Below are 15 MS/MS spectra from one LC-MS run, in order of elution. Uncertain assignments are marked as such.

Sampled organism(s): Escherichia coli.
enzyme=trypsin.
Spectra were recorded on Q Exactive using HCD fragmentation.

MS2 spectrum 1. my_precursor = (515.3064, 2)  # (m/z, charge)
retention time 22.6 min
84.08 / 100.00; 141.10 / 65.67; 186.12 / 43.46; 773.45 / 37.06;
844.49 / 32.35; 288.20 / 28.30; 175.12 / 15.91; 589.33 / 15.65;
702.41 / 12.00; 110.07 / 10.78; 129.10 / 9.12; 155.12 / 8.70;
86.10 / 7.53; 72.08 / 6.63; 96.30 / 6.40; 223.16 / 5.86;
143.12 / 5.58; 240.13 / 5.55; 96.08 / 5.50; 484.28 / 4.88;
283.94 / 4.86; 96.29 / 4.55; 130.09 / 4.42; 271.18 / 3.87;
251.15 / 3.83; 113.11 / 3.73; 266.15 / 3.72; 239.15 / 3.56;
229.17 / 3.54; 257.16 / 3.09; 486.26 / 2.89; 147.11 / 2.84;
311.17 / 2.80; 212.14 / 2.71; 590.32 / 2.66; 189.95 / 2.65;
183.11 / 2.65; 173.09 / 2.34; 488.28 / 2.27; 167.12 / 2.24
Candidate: [Carbamidomethyl]-KAAITAEIR
Estimated confidence: 0.65
Could also be: K[Carbamidomethyl]AAITAEIR 0.25
Precursor neutral mass: 1028.598 Da
Matched peaks (top candidate): 84.08 (Imm-K-NH3), 86.10 (Imm-L/I), 173.09 (internal TA), 175.12 (y1), 186.12 (b1), 212.14 (b4-H2O(2+)), 229.17 (a2), 239.15 (b2-H2O), 240.13 (b2-NH3), 257.16 (b2), 271.18 (y2-NH3), 288.20 (y2), 311.17 (b3-NH3), 488.28 (y4), 589.33 (y5), 702.41 (y6), 773.45 (y7), 844.49 (y8)

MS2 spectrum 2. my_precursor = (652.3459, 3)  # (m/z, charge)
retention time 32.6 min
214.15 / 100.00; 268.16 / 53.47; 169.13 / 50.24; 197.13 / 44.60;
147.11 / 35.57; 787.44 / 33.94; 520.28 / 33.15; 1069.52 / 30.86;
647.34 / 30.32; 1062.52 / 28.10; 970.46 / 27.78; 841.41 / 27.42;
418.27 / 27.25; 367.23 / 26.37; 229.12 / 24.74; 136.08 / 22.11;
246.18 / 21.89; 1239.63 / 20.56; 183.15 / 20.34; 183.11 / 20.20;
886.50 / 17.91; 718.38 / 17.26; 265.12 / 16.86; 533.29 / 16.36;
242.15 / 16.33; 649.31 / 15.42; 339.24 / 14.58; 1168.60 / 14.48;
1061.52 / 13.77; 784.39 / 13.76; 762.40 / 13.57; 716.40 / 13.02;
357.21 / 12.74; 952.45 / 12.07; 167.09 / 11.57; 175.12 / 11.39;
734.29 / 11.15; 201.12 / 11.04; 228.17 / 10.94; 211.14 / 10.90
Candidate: KVEYPVAVVEGHNN[Deamidated]ATVK
Estimated confidence: 0.95
Could also be: KVEYPVAVVEGHN[Deamidated]NATVK 0.05
Calculated mass: 1954.0160 Da; Precursor neutral mass: 1954.016 Da
Matched peaks (top candidate): 136.08 (Imm-Y), 147.11 (y1), 169.13 (internal PV-CO), 197.13 (internal PV), 201.12 (y4-NH3(2+)), 211.14 (b2-NH3), 228.17 (b2), 229.12 (internal VE), 246.18 (y2), 268.16 (internal PVA), 357.21 (b3), 367.23 (internal PVAV), 418.27 (y4), 520.28 (b4), 533.29 (y5), 647.34 (y6), 716.40 (b6), 718.38 (y14(2+)), 784.39 (y7), 787.44 (b7), 841.41 (y8), 886.50 (b8), 952.45 (y9-H2O), 970.46 (y9), 1069.52 (y10), 1168.60 (y11), 1239.63 (y12)

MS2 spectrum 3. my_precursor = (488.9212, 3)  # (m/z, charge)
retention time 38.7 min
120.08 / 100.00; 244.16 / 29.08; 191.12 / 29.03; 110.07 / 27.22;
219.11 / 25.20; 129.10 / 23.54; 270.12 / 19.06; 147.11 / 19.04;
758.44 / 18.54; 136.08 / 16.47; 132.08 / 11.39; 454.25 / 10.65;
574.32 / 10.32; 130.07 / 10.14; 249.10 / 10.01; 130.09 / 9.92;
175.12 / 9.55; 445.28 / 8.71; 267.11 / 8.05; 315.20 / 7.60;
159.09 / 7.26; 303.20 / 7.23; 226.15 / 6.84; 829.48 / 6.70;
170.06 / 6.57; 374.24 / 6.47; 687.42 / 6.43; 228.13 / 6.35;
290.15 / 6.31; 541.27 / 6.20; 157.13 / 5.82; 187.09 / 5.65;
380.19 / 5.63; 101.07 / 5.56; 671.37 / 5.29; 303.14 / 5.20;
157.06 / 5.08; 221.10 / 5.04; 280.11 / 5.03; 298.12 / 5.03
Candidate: EWIEHVQEVAPK
Estimated confidence: 0.90
Calculated mass: 1463.7409 Da; Precursor neutral mass: 1463.742 Da
Matched peaks: 101.07 (Imm-Q), 110.07 (Imm-H), 129.10 (y1-H2O), 130.09 (y1-NH3), 147.11 (y1), 159.09 (Imm-W), 226.15 (y2-H2O), 244.16 (y2), 298.12 (b2-H2O), 315.20 (y3), 380.19 (internal IEH), 454.25 (y8(2+)), 671.37 (y6)

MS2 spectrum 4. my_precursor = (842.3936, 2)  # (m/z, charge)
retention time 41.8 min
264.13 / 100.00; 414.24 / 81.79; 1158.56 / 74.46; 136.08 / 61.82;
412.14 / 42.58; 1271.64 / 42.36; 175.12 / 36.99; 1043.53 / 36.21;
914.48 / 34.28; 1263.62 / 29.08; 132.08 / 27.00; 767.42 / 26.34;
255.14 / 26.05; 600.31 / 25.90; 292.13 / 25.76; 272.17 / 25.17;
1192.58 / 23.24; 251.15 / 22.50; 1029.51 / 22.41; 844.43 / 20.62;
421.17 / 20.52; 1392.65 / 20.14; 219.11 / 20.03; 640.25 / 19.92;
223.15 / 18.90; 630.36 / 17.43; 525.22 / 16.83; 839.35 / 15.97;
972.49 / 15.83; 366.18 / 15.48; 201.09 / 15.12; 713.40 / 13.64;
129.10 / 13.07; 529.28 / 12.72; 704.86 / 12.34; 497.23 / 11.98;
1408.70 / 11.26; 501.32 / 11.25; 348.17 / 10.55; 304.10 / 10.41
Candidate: [Carbamidomethyl]-AYEAYDFHEVVQR
Estimated confidence: 0.55
Could also be: anything else 0.45
Precursor neutral mass: 1682.773 Da
Matched peaks: 136.08 (Imm-Y), 175.12 (y1), 264.13 (a2), 292.13 (b2), 348.17 (internal HEV-H2O), 366.18 (internal HEV), 421.17 (b3), 501.32 (y4), 630.36 (y5), 767.42 (y6), 914.48 (y7), 1029.51 (y8), 1192.58 (y9), 1263.62 (y10), 1392.65 (y11)

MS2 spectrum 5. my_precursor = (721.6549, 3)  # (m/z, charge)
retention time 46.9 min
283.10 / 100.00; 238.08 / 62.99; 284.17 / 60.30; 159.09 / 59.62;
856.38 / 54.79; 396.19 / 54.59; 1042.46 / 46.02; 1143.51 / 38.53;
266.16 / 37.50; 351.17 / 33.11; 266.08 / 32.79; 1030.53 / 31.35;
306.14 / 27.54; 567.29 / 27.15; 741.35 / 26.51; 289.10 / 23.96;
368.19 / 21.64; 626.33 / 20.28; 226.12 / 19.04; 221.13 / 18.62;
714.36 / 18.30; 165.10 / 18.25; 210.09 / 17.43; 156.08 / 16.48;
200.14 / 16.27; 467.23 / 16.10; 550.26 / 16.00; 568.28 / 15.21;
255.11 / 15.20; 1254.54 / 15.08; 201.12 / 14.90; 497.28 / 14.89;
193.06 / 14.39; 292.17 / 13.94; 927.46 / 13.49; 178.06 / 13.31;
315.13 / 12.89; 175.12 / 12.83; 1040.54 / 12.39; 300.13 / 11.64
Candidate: [Carbamidomethyl]-QNLATFC[Carbamidomethyl]QTWDDENVHK
Estimated confidence: 0.35
Could also be: anything else 0.65
Precursor neutral mass: 2161.943 Da
Matched peaks: 159.09 (Imm-W), 266.16 (y2-H2O), 283.10 (b2-NH3), 284.17 (y2), 289.10 (internal C[Carbamidomethyl]Q), 300.13 (b2), 396.19 (b3-NH3), 467.23 (b4-NH3), 497.28 (y4), 567.29 (b5-H2O), 626.33 (y5), 714.36 (b6-H2O), 741.35 (y6), 856.38 (y7), 1042.46 (y8), 1143.51 (y9), 1254.54 (y10-NH3)

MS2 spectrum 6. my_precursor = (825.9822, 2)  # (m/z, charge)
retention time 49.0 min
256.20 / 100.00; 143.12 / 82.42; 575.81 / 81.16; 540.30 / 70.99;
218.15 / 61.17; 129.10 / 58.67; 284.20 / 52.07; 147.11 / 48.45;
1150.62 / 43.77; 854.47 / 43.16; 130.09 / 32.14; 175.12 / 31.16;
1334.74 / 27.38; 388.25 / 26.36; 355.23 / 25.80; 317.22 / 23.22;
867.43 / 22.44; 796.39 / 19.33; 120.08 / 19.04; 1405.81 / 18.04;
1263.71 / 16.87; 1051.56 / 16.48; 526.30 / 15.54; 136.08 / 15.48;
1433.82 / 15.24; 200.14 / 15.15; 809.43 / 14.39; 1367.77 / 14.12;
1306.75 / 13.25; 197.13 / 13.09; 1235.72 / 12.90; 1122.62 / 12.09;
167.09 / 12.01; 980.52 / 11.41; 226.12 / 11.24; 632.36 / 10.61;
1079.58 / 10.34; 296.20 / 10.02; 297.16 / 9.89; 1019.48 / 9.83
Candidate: [Carbamidomethyl]-LLAIDRDPQAIAVAK
Estimated confidence: 0.50
Could also be: anything else 0.50
Precursor neutral mass: 1649.950 Da
Matched peaks: 129.10 (y1-H2O), 130.09 (y1-NH3), 143.12 (a1), 147.11 (y1), 200.14 (y2-H2O), 218.15 (y2), 226.12 (internal PQ), 256.20 (a2), 284.20 (b2), 297.16 (internal PQA), 317.22 (y3), 355.23 (b3), 388.25 (y4), 526.30 (y10-NH3(2+)), 540.30 (b9(2+)), 575.81 (b10(2+)), 632.36 (b11(2+)), 854.47 (b7), 1079.58 (b9), 1150.62 (b10), 1235.72 (a11), 1263.71 (b11), 1306.75 (a12), 1334.74 (b12), 1367.77 (y13), 1405.81 (a13), 1433.82 (b13)

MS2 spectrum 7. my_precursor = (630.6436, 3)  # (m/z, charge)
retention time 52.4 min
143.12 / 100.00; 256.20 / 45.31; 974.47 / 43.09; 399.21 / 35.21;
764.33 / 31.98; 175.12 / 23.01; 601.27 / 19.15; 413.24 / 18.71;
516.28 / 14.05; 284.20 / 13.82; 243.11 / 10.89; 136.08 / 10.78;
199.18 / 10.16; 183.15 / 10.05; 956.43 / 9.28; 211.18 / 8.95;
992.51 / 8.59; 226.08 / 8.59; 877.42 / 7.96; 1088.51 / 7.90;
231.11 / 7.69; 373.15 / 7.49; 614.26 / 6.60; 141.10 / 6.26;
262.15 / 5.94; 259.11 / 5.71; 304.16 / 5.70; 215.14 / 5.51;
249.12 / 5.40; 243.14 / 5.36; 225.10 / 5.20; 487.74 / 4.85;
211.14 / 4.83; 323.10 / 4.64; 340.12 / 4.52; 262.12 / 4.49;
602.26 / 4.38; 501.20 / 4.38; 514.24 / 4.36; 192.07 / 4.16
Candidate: [Carbamidomethyl]-IIEFNQNPLYSDHSR
Estimated confidence: 0.70
Could also be: anything else 0.30
Precursor neutral mass: 1888.909 Da
Matched peaks: 136.08 (Imm-Y), 143.12 (a1), 175.12 (y1), 183.15 (internal PL-CO), 211.14 (internal PL), 225.10 (internal HS), 243.11 (internal NQ), 256.20 (a2), 262.12 (internal FN), 262.15 (y2), 284.20 (b2), 340.12 (internal SDH), 399.21 (y3), 413.24 (b3), 487.74 (y8(2+)), 514.24 (y4), 601.27 (y5), 764.33 (y6), 877.42 (y7), 974.47 (y8), 1088.51 (y9)

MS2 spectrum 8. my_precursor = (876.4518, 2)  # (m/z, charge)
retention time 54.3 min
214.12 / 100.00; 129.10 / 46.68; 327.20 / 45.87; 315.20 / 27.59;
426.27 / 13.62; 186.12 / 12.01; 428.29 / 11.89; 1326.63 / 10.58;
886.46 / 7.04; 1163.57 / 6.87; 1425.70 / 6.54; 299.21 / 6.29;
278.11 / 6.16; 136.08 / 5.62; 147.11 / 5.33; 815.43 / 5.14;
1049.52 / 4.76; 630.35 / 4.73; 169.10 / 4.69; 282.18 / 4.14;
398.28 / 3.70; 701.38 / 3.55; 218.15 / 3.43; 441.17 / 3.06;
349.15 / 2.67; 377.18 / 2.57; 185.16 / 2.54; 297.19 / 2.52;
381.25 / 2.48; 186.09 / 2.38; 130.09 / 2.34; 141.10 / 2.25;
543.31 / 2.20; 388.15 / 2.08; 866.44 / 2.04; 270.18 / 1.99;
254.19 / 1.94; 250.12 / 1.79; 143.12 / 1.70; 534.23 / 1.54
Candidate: [Carbamidomethyl]-VGIVYNYANASDLPAK
Estimated confidence: 0.75
Could also be: anything else 0.25
Precursor neutral mass: 1750.889 Da
Matched peaks: 129.10 (a1), 130.09 (y1-NH3), 136.08 (Imm-Y), 141.10 (internal PA-CO), 147.11 (y1), 169.10 (internal PA), 186.09 (internal AN), 186.12 (a2), 214.12 (b2), 218.15 (y2), 250.12 (internal YN-CO), 270.18 (internal GIV), 278.11 (internal YN), 282.18 (internal LPA), 297.19 (y3-H2O), 299.21 (a3), 315.20 (y3), 327.20 (b3), 349.15 (internal NYA), 377.18 (internal VYN), 388.15 (internal NASD), 398.28 (a4), 426.27 (b4), 428.29 (y4), 441.17 (internal YNY), 543.31 (y5), 630.35 (y6), 701.38 (y7), 815.43 (y8), 866.44 (b7), 886.46 (y9), 1049.52 (y10), 1163.57 (y11), 1326.63 (y12), 1425.70 (y13)

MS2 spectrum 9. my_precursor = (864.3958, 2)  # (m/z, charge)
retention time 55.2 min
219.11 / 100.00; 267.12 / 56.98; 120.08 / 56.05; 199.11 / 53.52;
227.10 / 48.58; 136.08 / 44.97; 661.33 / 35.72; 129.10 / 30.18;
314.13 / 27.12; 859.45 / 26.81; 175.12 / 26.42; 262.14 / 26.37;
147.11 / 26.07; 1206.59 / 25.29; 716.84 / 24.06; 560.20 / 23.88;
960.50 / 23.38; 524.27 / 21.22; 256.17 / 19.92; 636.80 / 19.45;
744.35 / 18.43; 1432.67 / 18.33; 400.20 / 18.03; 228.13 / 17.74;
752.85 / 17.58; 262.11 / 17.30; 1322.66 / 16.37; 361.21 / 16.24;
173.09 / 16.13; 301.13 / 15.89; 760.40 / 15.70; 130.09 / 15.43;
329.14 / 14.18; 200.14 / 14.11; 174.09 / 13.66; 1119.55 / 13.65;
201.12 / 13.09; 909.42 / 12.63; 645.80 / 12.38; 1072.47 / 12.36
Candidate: YMPESMDIVHYVDK isolated at M+1
Estimated confidence: 0.99
Calculated mass: 1725.7742 Da; Precursor neutral mass: 1726.777 Da (M+1 peak)
Matched peaks: 129.10 (y1-H2O), 130.09 (y1-NH3), 136.08 (Imm-Y), 147.11 (y1), 262.14 (y2), 267.12 (a2), 314.13 (internal PES), 361.21 (y3), 400.20 (internal VHY), 524.27 (y4), 560.20 (internal PESMD), 661.33 (y5), 716.84 (y12(2+)), 760.40 (y6), 1119.55 (y9), 1206.59 (y10), 1432.67 (y12)

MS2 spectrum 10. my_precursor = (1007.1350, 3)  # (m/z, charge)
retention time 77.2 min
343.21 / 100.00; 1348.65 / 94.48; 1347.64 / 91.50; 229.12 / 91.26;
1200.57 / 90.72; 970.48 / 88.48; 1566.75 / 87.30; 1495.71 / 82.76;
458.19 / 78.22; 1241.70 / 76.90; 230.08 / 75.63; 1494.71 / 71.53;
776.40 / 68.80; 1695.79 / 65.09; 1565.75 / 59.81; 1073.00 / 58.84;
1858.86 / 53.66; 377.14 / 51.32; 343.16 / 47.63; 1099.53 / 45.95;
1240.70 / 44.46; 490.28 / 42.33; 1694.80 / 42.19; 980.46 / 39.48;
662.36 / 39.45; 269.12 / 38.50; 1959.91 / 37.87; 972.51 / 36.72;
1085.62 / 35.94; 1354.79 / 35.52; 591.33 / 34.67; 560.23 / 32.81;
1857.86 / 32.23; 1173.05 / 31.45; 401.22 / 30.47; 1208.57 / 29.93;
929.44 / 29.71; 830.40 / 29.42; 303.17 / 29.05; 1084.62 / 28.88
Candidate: DLNDFATVNATYEAFFTEH[Carbamidomethyl]NATFPAR
Estimated confidence: 0.75
Could also be: anything else 0.25
Precursor neutral mass: 3018.383 Da
Matched peaks: 229.12 (b2), 230.08 (internal ND), 343.16 (b3), 343.21 (y3), 377.14 (internal NDF), 458.19 (b4), 490.28 (y4), 591.33 (y5), 662.36 (y6), 776.40 (y7), 929.44 (y15(2+)), 970.48 (y8), 1099.53 (y9), 1200.57 (y10), 1347.64 (y11), 1348.65 (y11 iso1), 1494.71 (y12), 1495.71 (y12 iso1), 1565.75 (y13), 1566.75 (y13 iso1), 1694.80 (y14), 1695.79 (y14 iso1), 1857.86 (y15), 1858.86 (y15 iso1)

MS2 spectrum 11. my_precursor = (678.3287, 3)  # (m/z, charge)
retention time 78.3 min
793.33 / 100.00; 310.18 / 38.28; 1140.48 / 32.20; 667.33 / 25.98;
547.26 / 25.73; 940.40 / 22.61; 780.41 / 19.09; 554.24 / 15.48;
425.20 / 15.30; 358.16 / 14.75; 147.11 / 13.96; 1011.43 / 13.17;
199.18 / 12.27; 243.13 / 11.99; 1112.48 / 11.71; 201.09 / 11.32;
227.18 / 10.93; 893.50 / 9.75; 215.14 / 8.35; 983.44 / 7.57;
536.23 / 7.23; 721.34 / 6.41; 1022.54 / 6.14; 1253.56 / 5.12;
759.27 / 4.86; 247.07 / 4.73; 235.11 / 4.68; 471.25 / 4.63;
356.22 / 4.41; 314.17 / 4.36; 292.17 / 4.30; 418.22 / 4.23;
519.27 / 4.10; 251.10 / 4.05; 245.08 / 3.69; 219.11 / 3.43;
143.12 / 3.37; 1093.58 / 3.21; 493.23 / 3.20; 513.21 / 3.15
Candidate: [Carbamidomethyl]-RGFEMDFAELLLEDYK
Estimated confidence: 0.65
Could also be: anything else 0.35
Precursor neutral mass: 2031.964 Da
Matched peaks: 147.11 (y1), 199.18 (internal LL-CO), 201.09 (internal AE), 215.14 (internal EL-CO), 219.11 (internal FA), 227.18 (internal LL), 243.13 (internal EL), 245.08 (internal ED), 247.07 (internal MD), 292.17 (y2-H2O), 310.18 (y2), 314.17 (internal AEL), 356.22 (internal ELL), 358.16 (internal LED), 418.22 (b3), 425.20 (y3), 519.27 (a4), 536.23 (y4-H2O), 547.26 (b4), 554.24 (y4), 667.33 (y5), 780.41 (y6), 793.33 (b6), 893.50 (y7), 940.40 (b7), 983.44 (a8), 1011.43 (b8), 1022.54 (y8), 1093.58 (y9), 1112.48 (a9), 1140.48 (b9), 1253.56 (b10)

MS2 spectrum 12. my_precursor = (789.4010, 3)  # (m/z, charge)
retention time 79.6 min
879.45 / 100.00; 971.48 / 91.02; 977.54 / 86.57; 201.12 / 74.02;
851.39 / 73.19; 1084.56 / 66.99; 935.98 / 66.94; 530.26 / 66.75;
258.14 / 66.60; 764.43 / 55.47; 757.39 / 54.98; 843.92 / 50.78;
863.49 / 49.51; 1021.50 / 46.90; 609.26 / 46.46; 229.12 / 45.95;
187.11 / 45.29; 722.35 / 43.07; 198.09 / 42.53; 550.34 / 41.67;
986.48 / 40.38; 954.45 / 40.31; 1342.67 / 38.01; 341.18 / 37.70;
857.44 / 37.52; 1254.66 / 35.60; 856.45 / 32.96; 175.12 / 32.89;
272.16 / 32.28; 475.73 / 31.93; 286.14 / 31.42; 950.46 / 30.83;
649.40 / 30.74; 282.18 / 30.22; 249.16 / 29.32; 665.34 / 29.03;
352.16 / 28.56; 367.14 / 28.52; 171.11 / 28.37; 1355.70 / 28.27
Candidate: [Carbamidomethyl]-GHDIEIEVAVFLEETLTEHK
Estimated confidence: 0.25
Could also be: GH[Carbamidomethyl]DIEIEVAVFLEETLTEHK 0.10; anything else 0.65
Precursor neutral mass: 2365.181 Da
Matched peaks (top candidate): 367.14 (b3), 475.73 (b8(2+)), 609.26 (b5), 722.35 (b6), 851.39 (b7), 857.44 (y7), 950.46 (b8), 986.48 (y8), 1021.50 (b9)

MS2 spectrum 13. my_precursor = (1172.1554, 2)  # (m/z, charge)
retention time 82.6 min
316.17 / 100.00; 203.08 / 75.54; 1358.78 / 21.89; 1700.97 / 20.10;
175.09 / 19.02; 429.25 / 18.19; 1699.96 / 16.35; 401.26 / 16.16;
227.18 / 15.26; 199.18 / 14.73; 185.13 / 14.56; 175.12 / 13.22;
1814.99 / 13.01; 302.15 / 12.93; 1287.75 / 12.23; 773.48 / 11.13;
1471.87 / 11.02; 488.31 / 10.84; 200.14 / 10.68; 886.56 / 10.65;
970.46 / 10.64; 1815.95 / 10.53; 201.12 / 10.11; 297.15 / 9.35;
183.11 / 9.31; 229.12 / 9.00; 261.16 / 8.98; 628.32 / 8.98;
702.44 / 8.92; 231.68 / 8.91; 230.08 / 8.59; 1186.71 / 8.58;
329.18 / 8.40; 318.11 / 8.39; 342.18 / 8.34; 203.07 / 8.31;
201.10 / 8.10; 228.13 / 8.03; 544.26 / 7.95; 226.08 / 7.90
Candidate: MALIVDPMLATGGSVIATIDLLK isolated at M+1
Estimated confidence: 0.99
Calculated mass: 2341.3001 Da; Precursor neutral mass: 2342.296 Da (M+1 peak)
Matched peaks: 175.09 (a2), 185.13 (internal AL), 199.18 (internal LI-CO), 201.12 (internal ID-CO), 203.08 (b2), 227.18 (internal LI), 229.12 (internal ID), 316.17 (b3), 342.18 (internal PML), 401.26 (a4), 429.25 (b4), 488.31 (y4), 702.44 (y6), 773.48 (y7), 886.56 (y8), 1186.71 (y12), 1287.75 (y13), 1358.78 (y14), 1471.87 (y15), 1699.96 (y17), 1700.97 (y17 iso1), 1814.99 (y18)

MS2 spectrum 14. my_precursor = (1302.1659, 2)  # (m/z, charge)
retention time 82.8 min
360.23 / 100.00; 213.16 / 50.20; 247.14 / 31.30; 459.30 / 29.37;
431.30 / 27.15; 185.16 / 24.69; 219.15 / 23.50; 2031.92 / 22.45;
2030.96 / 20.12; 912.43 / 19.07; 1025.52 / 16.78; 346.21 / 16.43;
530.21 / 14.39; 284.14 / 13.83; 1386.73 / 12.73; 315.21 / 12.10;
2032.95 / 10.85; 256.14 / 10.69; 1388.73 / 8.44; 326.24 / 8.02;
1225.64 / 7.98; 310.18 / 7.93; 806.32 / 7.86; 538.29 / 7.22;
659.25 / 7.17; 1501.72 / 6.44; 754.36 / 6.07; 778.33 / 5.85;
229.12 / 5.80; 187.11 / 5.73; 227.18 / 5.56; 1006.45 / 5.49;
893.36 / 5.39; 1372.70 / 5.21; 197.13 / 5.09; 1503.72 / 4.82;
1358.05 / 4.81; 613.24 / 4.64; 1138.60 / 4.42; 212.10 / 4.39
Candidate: IVFVIPWMDEFSIIGTTDVEYK isolated at M+1
Estimated confidence: 0.99
Calculated mass: 2601.3077 Da; Precursor neutral mass: 2602.317 Da (M+1 peak)
Matched peaks: 185.16 (a2), 213.16 (b2), 219.15 (internal VF-CO), 227.18 (internal II), 229.12 (internal VE), 247.14 (internal VF), 256.14 (internal PW-CO), 284.14 (internal PW), 310.18 (y2), 346.21 (internal VFV), 360.23 (b3), 431.30 (a4), 459.30 (b4), 530.21 (internal PWMD), 538.29 (y4), 659.25 (internal PWMDE), 754.36 (y6), 806.32 (internal PWMDEF), 912.43 (y8), 1025.52 (y9), 1138.60 (y10), 1225.64 (y11), 1372.70 (y12), 2030.96 (y17)

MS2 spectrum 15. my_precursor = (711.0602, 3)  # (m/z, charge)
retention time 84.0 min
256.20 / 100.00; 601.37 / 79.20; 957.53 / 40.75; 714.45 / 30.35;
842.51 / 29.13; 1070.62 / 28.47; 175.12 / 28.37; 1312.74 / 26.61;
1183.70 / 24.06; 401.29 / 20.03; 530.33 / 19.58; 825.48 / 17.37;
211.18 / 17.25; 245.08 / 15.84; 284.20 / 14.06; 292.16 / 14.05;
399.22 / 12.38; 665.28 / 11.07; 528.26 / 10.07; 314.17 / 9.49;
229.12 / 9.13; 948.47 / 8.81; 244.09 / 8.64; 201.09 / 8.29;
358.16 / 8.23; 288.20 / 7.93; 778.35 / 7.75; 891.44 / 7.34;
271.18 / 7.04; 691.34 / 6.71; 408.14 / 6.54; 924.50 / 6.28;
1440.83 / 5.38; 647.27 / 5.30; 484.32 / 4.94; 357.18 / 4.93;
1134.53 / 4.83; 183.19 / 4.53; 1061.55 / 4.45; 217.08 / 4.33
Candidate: [Carbamidomethyl]-LLDEYKELLDQIAELLR
Estimated confidence: 0.75
Could also be: anything else 0.25
Precursor neutral mass: 2130.159 Da
Matched peaks: 175.12 (y1), 201.09 (internal AE), 217.08 (internal DE-CO), 229.12 (internal LD), 244.09 (internal DQ), 245.08 (internal DE), 256.20 (a2), 271.18 (y2-NH3), 284.20 (b2), 288.20 (y2), 292.16 (internal YK), 314.17 (internal IAE), 357.18 (internal LDQ), 358.16 (internal LDE), 399.22 (b3), 401.29 (y3), 408.14 (internal DEY), 484.32 (internal KELL), 528.26 (b4), 530.33 (y4), 601.37 (y5), 714.45 (y6), 825.48 (y7-NH3), 842.51 (y7), 924.50 (y15(2+)), 948.47 (b7), 957.53 (y8), 1061.55 (b8), 1070.62 (y9), 1183.70 (y10), 1312.74 (y11), 1440.83 (y12)